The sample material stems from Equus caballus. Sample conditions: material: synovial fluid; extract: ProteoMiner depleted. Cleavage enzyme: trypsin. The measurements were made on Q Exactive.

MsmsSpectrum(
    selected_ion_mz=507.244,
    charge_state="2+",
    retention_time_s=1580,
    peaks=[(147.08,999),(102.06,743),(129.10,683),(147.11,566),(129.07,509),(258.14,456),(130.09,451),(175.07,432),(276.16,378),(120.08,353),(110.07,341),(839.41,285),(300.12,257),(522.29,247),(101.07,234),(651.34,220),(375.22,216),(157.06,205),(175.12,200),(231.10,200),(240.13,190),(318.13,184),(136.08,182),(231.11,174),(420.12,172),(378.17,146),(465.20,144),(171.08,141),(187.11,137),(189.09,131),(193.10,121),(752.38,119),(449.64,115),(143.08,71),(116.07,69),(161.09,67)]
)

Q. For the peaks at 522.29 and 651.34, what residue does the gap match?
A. The residue mass of glutamate (E) is 129.04, which matches the gap of 129.05.

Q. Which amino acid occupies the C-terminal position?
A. Lysine (K)

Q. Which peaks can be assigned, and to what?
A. 147.11 y(1) +K; 276.16 y(2) +E; 375.22 y(3) +V; 522.29 y(4) +F; 651.34 y(5) +E; 752.38 y(6) +T; 839.41 y(7) +S; 175.07 b(2) +SS; 129.10 y(1)-H2O; 130.09 y(1)-NH3; 258.14 y(2)-H2O; 157.06 b(2)-H2O; 147.08 a(2); 161.09 ST-CO internal; 171.08 ST-H2O internal; 189.09 ST internal; 231.10 TE internal; 300.12 STE-H2O internal; 318.13 STE internal; 378.17 TEF internal; 465.20 STEF internal; 102.06 E immonium; 120.08 F immonium

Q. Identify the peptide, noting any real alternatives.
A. SSSTEFVEK (prob. 0.99)

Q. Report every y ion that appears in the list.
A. y1, y2, y3, y4, y5, y6 and y7.

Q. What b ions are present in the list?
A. b2.

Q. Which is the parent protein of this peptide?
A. Sorting nexin-2 (SNX2, A0A9L0TKA0), residues 225 to 233; it is shared, with other genes numbering 1.